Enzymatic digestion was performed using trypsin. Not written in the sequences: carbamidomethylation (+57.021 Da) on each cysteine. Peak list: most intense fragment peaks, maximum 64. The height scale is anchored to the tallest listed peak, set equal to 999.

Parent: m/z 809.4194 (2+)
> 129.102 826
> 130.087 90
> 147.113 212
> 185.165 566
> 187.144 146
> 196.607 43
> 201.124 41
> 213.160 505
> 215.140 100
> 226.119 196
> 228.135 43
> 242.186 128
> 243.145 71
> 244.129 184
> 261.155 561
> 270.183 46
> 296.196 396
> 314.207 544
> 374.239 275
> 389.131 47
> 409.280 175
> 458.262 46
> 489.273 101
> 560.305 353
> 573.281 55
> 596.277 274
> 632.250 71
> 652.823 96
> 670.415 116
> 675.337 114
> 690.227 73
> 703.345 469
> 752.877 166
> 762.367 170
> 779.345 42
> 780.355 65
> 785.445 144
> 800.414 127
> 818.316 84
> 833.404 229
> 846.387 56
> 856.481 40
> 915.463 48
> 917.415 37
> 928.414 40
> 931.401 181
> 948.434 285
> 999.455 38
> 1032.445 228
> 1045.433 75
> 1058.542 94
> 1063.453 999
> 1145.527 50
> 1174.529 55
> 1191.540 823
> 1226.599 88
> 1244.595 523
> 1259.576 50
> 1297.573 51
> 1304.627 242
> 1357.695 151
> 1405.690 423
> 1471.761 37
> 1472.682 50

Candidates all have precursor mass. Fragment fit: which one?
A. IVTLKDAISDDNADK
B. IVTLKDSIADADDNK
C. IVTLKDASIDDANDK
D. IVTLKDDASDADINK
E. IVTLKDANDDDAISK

D: IVTLKDDASDADINK. Matched b and y ions by option: 13 for A, 15 for B, 13 for C, 25 for D and 13 for E.

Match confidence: 99%
What each peak is:
129.10	y1-H2O
130.09	y1-NH3
147.11	y1
185.17	a2
187.14	int. TL-CO
201.12	int. VT
213.16	b2
215.14	int. TL
228.14	int. IN
242.19	int. LK
243.15	y2-H2O
244.13	y2-NH3
261.16	y2
296.20	b3-H2O
314.21	b3
374.24	y3
389.13	int. DDAS
409.28	b4-H2O
458.26	int. TLKD
489.27	y4
560.31	y5
596.28	y11^2
652.82	y12^2
670.42	b6
675.34	y6
703.35	y13^2
752.88	y14^2
762.37	y7
785.45	b7
800.41	precursor-H2O^2
833.40	y8
856.48	b8
931.40	y9-NH3
948.43	y9
1045.43	y10-H2O
1058.54	b10
1063.45	y10
1174.53	y11-NH3
1191.54	y11
1226.60	b12-H2O
1244.60	b12
1304.63	y12
1357.70	b13
1405.69	y13